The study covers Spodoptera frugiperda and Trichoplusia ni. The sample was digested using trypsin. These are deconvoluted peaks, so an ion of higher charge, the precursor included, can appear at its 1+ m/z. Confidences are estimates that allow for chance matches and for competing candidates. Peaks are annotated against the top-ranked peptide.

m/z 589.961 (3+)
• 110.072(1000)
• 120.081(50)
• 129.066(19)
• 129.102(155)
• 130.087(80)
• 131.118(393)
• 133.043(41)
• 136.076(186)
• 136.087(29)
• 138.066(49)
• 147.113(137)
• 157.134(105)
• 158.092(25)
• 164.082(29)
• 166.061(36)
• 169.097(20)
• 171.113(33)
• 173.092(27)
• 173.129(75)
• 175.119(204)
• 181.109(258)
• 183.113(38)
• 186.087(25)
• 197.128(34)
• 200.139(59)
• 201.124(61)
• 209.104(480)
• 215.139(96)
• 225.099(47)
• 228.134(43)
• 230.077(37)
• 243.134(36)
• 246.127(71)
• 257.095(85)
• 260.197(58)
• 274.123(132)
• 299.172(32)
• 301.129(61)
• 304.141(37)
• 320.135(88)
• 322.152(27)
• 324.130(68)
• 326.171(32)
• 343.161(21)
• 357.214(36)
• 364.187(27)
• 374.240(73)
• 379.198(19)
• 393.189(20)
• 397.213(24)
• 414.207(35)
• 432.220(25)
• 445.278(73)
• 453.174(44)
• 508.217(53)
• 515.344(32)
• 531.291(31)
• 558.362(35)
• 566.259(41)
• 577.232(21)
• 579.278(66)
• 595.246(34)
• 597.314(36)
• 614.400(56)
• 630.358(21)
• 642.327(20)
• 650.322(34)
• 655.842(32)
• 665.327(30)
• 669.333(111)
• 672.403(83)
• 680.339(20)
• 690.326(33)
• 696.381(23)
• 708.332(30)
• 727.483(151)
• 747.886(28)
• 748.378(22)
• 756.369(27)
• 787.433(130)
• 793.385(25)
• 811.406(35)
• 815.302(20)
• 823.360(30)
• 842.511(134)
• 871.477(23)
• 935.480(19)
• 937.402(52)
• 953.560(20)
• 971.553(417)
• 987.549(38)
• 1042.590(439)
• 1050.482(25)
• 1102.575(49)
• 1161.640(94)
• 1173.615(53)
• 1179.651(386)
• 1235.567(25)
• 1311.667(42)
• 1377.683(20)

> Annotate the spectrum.
147.113 → y1+ +K
260.197 → y2+ +I
374.240 → y3+ +N
445.278 → y4+ +A
558.362 → y5+ +L
672.403 → y6+ +N
787.433 → y7+ +N(deam)
987.549 → y9+ +SL
1102.575 → y10+ +D
1173.615 → y11+ +A
655.842 → y12++ +H
747.886 → y14++ +PS
274.123 → b2+ +LC(cam)
129.102 → y1-H2O+
130.087 → y1-NH3+
357.214 → y3-NH3+
246.127 → a2+
299.172 → int NLA
304.141 → int PSH-H2O
322.152 → int PSH
324.130 → int HAD
343.161 → int LN(deam)N
393.189 → int PSHA
508.217 → int PSHAD
595.246 → int PSHADS
110.072 → immonium H
133.043 → immonium C(cam)

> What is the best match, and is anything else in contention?
LC(cam)PSHADSLN(deam)NLANIK
Certainty: 0.95
Other contenders: none

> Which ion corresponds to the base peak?
What appears at m/z 110.072 is immonium H, namely the immonium ion of histidine.

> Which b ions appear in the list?
b2.